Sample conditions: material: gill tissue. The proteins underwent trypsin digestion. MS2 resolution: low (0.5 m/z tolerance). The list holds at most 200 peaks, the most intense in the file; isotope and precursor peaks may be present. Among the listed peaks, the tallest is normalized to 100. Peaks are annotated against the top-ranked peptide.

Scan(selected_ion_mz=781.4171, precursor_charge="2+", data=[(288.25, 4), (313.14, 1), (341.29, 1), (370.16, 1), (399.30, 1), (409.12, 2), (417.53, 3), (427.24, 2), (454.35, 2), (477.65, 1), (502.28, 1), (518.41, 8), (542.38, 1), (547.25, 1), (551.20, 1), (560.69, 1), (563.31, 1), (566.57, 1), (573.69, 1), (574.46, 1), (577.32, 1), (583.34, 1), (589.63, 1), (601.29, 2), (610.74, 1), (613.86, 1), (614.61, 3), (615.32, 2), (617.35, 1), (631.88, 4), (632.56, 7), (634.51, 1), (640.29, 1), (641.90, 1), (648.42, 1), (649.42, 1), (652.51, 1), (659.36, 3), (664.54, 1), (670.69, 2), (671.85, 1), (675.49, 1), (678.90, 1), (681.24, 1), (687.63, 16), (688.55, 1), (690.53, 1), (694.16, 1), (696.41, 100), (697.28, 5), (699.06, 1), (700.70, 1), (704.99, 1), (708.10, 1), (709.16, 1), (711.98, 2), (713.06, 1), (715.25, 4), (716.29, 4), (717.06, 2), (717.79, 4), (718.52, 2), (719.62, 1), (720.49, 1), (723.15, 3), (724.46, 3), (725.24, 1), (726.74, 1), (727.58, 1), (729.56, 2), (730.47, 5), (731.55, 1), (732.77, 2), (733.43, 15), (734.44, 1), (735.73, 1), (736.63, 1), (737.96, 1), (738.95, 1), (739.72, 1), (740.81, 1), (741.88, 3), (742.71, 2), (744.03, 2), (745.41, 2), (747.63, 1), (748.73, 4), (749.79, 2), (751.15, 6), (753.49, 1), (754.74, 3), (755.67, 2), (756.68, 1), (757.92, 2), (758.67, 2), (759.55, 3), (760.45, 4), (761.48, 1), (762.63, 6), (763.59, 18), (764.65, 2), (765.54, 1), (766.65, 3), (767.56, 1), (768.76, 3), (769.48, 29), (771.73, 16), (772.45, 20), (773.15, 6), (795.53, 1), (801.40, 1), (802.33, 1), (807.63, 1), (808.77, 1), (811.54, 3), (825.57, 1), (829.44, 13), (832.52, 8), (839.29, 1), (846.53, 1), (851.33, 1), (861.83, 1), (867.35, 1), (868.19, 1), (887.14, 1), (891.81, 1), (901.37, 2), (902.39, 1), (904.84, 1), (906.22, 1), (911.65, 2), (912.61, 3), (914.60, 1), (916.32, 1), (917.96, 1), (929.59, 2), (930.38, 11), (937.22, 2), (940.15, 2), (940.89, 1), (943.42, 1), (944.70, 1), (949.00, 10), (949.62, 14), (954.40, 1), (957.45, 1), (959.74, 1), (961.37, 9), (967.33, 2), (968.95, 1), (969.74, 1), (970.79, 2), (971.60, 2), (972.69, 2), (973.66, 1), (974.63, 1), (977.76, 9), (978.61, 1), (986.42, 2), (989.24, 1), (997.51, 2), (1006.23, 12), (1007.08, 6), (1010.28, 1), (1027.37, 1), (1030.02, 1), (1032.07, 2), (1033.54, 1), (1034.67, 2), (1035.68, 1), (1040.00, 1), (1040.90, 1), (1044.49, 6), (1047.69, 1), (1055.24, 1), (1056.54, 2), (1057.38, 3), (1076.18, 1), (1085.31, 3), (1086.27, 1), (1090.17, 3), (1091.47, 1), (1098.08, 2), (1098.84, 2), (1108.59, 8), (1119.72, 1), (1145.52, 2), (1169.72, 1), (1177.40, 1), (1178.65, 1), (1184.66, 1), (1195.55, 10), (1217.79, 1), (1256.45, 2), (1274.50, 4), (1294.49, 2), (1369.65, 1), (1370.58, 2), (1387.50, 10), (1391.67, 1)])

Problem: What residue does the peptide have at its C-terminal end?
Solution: Arginine, written R.

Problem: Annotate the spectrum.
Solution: 288.25: y2, 518.41: y4, 733.43: y6, 832.52: y7, 961.37: y8, 1108.59: y9, 1195.55: y10, 696.41: y12^2+, 454.35: b5, 730.47: b7, 829.44: b8, 930.38: b9, 1044.49: b10, 1145.52: b11, 1274.50: b12, 1387.50: b13, 716.29: y6-NH3, 687.63: y12-H2O^2+, 811.54: b8-H2O, 912.61: b9-H2O, 772.45: precursor-H2O^2+, 731.55: b7 M+1, 734.44: y6 M+1

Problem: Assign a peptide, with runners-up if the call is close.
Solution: GIPVSFEVTNTEIR
Conf.: secure

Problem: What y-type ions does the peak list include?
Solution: y2, y4, y6, y7, y8, y9, y10 and y12.

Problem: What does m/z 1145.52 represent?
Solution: Peak m/z 1145.52 -> b11: the first 11 residues (GIPVSFEVTNT), charge 1+.